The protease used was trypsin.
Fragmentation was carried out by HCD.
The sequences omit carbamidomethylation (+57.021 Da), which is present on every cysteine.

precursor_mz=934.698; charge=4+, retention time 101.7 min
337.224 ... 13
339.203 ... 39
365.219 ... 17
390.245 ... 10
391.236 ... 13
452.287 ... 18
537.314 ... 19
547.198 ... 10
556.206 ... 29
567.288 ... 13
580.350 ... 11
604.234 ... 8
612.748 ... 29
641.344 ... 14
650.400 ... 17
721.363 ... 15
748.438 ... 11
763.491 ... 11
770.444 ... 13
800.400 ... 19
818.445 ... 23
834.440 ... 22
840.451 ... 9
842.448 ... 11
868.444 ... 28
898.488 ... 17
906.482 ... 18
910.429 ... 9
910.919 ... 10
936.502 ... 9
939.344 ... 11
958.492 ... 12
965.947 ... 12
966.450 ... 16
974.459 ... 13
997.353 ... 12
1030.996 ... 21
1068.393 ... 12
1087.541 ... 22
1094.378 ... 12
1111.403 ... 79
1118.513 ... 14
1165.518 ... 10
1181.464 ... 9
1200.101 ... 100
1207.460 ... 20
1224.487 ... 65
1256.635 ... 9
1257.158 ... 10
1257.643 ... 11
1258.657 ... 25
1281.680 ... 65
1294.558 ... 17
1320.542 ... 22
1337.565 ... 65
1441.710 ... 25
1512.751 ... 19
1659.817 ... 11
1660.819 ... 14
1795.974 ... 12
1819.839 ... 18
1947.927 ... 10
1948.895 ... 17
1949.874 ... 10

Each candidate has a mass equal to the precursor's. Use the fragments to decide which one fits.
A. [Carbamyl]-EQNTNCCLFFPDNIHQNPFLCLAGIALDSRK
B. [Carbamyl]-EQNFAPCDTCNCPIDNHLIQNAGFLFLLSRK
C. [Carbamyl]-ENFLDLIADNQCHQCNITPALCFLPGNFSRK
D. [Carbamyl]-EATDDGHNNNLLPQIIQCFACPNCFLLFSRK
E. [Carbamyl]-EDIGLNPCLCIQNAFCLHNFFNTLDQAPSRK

The answer is D.

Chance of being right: 99%
Peak labels:
339.203	int LPQ
390.245	y3
452.287	int LLPQ
537.314	y4
547.198	b10-18^2+
556.206	b10^2+
580.350	int PQIIQ
604.234	b11-17^2+
612.748	b11^2+
641.344	y10^2+
650.400	y5
721.363	y11^2+
763.491	y6
800.400	y19^3+
910.429	y14^2+
965.947	y15-17^2+
966.450	y15-17^2+ 13C
974.459	y15^2+
997.353	b9
1030.996	y16^2+
1087.541	y17^2+
1094.378	b10-17
1111.403	b10
1200.101	y19^2+
1207.460	b11-17
1224.487	b11
1256.635	y20^2+
1281.680	y10
1320.542	b12-17
1337.565	b12
1441.710	y11
1512.751	y12
1659.817	y13
1660.819	y13 13C
1819.839	y14
1947.927	y15